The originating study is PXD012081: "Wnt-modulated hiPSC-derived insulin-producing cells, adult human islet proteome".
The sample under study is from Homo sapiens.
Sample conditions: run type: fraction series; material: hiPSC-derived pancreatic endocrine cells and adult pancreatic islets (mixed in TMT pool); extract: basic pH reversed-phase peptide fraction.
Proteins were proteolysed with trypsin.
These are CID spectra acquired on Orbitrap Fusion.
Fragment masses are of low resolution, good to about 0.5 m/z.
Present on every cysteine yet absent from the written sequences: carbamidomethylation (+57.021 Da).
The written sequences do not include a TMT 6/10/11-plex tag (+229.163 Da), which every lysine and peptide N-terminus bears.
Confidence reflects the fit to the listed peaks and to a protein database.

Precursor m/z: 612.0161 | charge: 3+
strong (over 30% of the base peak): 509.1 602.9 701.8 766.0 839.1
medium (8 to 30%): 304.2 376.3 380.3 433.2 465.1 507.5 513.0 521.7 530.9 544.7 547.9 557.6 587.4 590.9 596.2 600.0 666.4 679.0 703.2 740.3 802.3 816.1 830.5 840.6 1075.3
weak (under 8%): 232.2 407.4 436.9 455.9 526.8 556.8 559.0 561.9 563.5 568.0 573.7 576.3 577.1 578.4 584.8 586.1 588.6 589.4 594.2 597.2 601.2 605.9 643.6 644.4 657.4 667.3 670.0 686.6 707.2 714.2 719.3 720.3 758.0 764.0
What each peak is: 304.2 (y2); 433.2 (y3); 596.2 (y10^2); 380.3 (b3^2); 436.9 (b4^2); 530.9 (b6^2); 701.8 (b9^2); 766.0 (b10^2); 830.5 (b11^2)
Candidate: GKDISTILDEER
Conf.: 0.99
Chemical formula: C73[13C]8H138N18[15N]2O27
Calculated monoisotopic mass: 1833.0249 Da
Share of listed intensity explained: 29%
Cleavages seen: 7 of 11
Source protein: Remodeling and spacing factor 1 (RSF1, Q96T23)
Residues: 1060-1071
Precursor neutral mass: 1833.026 Da
Residues the ladder does not order: G1-K2, S5-T6, I7-D9